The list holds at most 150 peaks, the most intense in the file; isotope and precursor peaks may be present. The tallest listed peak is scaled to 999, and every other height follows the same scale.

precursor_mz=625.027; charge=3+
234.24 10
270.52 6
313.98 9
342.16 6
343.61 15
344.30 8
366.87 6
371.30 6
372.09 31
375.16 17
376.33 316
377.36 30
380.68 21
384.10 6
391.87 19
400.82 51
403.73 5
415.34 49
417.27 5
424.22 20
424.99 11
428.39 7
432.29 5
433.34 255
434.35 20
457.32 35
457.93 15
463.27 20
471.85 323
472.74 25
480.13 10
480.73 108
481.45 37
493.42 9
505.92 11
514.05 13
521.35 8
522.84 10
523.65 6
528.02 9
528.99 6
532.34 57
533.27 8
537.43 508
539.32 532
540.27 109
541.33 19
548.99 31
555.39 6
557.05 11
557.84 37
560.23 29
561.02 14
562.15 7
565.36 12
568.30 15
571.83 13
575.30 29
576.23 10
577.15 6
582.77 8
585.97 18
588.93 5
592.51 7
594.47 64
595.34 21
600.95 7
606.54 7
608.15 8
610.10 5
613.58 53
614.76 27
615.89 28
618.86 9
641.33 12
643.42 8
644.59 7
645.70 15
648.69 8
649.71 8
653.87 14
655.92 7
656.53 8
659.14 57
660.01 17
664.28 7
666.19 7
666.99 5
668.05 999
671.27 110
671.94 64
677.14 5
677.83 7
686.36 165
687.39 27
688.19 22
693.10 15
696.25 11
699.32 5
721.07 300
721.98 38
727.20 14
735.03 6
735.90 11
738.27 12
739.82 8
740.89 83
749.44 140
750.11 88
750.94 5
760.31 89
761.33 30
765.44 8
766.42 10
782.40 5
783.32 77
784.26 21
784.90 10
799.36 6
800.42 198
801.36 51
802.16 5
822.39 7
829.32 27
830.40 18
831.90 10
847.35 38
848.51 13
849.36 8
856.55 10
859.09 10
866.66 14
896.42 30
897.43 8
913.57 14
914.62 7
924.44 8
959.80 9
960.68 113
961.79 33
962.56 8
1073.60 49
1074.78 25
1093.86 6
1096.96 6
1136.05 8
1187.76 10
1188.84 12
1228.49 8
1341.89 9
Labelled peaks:
376.33: y1
377.36: y1 M+1
400.82: y4²⁺
415.34: b6-H2O²⁺
457.32: y5²⁺
471.85: b7-H2O²⁺
480.73: b7²⁺
532.34: a3
537.43: b8²⁺
539.32: y2
540.27: y2 M+1
560.23: b3
594.47: b9²⁺
668.05: b10²⁺
686.36: y3
687.39: y3 M+1
740.89: b11-H2O²⁺ or b11-NH3²⁺
749.44: b11²⁺
760.31: b5
761.33: b5 M+1
783.32: y4-NH3
784.26: y4-NH3 M+1
800.42: y4
801.36: y4 M+1
847.35: b6
848.51: b6 M+1
896.42: y5-NH3
897.43: y5-NH3 M+1
960.68: b7
961.79: b7 M+1
1073.60: b8
1074.78: b8 M+1
Best match: (tmt)-IGC(cam)TVSLLNFYK(tmt), confident
Mods: a TMT 6/10/11-plex tag on the N-terminus, carbamidomethylation on C3 and a TMT 6/10/11-plex tag on K12
Molecular formula: C81[13C]8H143N17[15N]2O22S
Theoretical neutral mass: 1872.0585 Da
Matched intensity: 66%
Cleavages seen: 8 of 11
Protein: Dedicator of cytokinesis protein 4 (DOCK4, Q8N1I0)
Observed mass: 1872.059 Da

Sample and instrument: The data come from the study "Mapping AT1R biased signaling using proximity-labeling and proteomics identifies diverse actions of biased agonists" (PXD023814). Organism of origin: Homo sapiens. Recorded for this sample: material: cells (streptavidin-enriched proximity-labeled proteins); genotype: doxycycline-inducible AT1R-APEX overexpression; extract: biotin-streptavidin enrichment; method: TMT multiplexed labeling, Orbitrap. Digestion enzyme: trypsin. Ion dissociation was performed by CID. Fragment tolerance: 0.5 m/z.